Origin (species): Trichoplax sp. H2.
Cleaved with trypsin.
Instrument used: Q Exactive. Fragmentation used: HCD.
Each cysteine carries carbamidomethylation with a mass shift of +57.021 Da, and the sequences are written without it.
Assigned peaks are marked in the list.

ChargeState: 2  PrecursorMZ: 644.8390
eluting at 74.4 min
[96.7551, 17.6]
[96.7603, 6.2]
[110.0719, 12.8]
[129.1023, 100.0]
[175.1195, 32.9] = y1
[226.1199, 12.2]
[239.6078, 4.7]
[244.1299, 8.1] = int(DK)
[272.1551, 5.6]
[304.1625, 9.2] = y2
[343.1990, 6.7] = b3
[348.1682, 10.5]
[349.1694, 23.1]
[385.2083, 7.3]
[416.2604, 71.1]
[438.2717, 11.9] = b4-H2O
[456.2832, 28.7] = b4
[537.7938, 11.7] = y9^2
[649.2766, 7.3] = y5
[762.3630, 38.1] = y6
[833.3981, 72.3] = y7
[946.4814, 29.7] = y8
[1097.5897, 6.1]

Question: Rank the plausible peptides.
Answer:
  VDKLALSEEER, confident